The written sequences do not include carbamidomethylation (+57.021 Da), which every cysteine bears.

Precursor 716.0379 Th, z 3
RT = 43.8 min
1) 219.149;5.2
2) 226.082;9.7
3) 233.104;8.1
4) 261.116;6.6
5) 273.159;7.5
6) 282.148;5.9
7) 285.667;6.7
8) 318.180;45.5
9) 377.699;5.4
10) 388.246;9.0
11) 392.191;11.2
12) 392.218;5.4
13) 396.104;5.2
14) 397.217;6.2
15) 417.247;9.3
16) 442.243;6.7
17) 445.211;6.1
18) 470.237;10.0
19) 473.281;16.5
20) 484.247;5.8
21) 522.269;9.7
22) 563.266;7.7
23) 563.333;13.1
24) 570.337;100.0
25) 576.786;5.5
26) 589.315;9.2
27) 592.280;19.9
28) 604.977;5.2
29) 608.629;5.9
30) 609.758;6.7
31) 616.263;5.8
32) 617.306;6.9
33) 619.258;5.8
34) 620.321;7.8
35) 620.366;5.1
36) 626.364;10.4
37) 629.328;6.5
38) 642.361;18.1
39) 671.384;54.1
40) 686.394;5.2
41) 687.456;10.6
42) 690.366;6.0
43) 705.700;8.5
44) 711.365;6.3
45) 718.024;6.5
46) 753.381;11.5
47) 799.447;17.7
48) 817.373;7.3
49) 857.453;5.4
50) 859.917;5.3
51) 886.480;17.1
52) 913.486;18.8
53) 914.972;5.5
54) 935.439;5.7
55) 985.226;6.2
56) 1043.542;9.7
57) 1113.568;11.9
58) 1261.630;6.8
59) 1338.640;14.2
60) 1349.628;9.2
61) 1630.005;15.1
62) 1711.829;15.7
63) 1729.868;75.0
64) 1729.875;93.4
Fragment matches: 473.281: y4, 570.337: y5 +P, 285.667: y5++, 671.384: y6 +T, 799.447: y7 +Q, 913.486: y8 +N, 1113.568: y10 +AE, 1729.868: y16, 914.972: y17++ +V, 318.180: b3 +VAF, 417.247: b4 +V, 642.361: b7 +PGA, 886.480: b9 +PF, 470.237: internal-PGAPF, 592.280: internal-PFFAE, 617.306: internal-PGAPFF
ID: VAFVPGAPFFAENQTPNAIR
Chance of being right: 99%
Other contenders: n/a
PTMs: none
Explained intensity: 49%
Protein's organism: Caulobacter vibrioides
Measured neutral mass: 2145.092 Da
Order not shown by the fragments: V1-F3, P5-A7, P8-F9, A11-E12, N17-R20

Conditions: The sample was sourced from Caulobacter vibrioides NA1000. Conditions of this sample: strain: NA1000; material: whole cells. Cleaved with trypsin. Mass spectrometer used: timsTOF Pro.